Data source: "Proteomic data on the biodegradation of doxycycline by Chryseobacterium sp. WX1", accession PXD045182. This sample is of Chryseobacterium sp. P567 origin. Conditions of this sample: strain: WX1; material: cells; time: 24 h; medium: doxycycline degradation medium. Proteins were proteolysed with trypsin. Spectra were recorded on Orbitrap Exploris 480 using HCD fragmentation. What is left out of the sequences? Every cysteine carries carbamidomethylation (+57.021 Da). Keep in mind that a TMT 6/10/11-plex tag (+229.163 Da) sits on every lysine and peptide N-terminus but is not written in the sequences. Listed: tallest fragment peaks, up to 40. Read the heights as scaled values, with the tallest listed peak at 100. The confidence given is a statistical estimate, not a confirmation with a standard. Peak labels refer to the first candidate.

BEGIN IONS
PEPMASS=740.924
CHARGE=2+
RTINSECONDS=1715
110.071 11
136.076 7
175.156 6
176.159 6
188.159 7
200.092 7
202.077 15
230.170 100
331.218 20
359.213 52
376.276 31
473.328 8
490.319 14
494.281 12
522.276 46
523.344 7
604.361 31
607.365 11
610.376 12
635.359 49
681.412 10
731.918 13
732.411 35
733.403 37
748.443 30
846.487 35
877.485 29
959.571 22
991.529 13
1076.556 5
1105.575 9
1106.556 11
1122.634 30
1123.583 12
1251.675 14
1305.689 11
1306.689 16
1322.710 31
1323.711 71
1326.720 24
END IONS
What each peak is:
m/z 376.276: y1+ +K
m/z 490.319: y2+ +N
m/z 604.361: y3+ +N
m/z 733.403: y4+ +E
m/z 846.487: y5+ +L
m/z 959.571: y6+ +L
m/z 1122.634: y7+ +Y
m/z 359.213: b1+ +E
m/z 522.276: b2+ +Y
m/z 635.359: b3+ +L
m/z 748.443: b4+ +L
m/z 877.485: b5+ +E
m/z 991.529: b6+ +N
m/z 1105.575: b7+ +N
m/z 331.218: a1+
m/z 494.281: a2+
m/z 607.365: a3+
m/z 731.918: p-H2O++
m/z 732.411: p-NH3++
m/z 136.076: Y immonium
m/z 230.170: tag ion
Possible identities:
* EYLLENNK: 99%
Elemental formula: C61[13C]8H111N13[15N]2O20
Intensity explained: 69%
Bonds covered: 7 of 7
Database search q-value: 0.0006
Neutral mass: 1479.833 Da
Order not fixed by the main ion series: none